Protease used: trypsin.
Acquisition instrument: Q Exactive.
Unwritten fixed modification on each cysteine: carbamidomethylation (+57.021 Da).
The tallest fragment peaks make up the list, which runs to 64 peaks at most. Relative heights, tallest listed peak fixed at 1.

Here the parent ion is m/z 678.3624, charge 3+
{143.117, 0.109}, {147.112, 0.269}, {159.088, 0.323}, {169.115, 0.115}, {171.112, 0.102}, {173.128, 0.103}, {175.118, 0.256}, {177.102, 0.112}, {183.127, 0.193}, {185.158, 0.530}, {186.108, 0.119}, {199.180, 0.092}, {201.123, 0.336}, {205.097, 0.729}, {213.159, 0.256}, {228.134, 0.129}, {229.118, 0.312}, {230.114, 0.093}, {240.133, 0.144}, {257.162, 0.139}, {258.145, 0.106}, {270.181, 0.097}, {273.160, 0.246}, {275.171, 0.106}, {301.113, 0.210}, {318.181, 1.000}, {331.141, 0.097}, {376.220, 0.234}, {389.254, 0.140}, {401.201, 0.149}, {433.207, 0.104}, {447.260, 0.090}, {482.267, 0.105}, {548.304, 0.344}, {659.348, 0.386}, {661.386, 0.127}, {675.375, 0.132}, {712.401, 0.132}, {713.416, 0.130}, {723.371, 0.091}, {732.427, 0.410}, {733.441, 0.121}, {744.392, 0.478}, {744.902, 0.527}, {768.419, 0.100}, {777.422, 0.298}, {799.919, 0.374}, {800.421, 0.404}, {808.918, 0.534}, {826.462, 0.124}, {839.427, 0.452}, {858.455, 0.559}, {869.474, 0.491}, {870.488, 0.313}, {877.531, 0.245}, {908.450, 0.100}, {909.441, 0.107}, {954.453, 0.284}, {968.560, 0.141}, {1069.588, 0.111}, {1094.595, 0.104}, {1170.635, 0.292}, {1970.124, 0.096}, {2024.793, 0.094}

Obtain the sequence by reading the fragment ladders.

The neutral mass of the precursor (m/z 678.3624, 3+) is 2032.065 Da.

For the y series, read from the C-terminus and start from water plus a proton (19.018):
y1 147.112: +128.094 = K
y2 275.171: +128.059 = Q
y3 376.220: +101.049 = T
y4 447.260: +71.040 = A
y5 548.304: +101.044 = T
y6 661.386: +113.082 = L/I
y7 732.427: +71.041 = A
y8 869.474: +137.047 = H
y9 968.560: +99.086 = V
y10 1069.588: +101.028 = T
y11 1170.635: +101.047 = T
MH+ exceeds the last y ion by 862.44, corresponding to a stretch of undetermined residues

b ions: N-terminus first, starting mass one proton (1.007):
b2 205.097: +204.090 = a mass that would fit F + G
b3 318.181: +113.084 = L/I

Between the cleavages of b 318.181 and y 1170.635, by the precursor mass: 545.26 = a stretch of undetermined residues

Reading, N- to C-terminus: [gap 204.090]L[gap 545.26]TTVHALTATQK (unresolved stretches are given as masses). I and L are not distinguished.

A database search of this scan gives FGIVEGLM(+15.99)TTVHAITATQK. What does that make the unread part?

204.090 = FG (calculated 204.090)
545.26 = VEGLM(+15.99) (calculated 545.252)
Its calculated mass is 2032.066 Da, and the precursor gives 2032.065.

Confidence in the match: very high, 99%
What each peak is: GI-CO internal (143.117), y1 (147.112), GI internal (171.112), TV-CO internal (173.128), a2 (177.102), TV internal (201.123), b2 (205.097), IV internal (213.159), VE internal (229.118), TQ internal (230.114), y2-H2O (257.162), y2-NH3 (258.145), GIV internal (270.181), y2 (275.171), b3 (318.181), y3 (376.220), y4 (447.260), y5 (548.304), y12++ (659.348), y6 (661.386), y14-CH4SO++ (712.401), y7 (732.427), y14++ (744.392), y15-H2O++ (799.919), y15-NH3++ (800.421), y15++ (808.918), y16++ (858.455), y8 (869.474), y9 (968.560), y10 (1069.588), y11 (1170.635)